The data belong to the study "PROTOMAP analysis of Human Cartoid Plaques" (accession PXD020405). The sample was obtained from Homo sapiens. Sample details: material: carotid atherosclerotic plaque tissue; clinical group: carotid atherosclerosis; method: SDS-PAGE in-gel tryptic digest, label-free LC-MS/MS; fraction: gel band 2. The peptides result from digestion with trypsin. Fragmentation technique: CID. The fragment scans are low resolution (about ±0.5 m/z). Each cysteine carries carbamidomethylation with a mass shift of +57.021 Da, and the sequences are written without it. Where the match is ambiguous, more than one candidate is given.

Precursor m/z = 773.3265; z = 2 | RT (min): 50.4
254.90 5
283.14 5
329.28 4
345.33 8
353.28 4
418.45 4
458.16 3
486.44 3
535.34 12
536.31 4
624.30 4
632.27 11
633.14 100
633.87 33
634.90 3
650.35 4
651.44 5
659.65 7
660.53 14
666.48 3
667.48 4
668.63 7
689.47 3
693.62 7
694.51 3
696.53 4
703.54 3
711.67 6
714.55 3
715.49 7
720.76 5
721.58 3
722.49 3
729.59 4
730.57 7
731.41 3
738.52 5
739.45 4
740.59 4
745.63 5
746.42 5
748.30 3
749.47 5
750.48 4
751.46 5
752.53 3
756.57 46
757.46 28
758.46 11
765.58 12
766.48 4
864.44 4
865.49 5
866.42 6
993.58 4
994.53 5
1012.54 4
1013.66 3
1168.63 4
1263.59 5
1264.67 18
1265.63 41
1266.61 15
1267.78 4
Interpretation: none found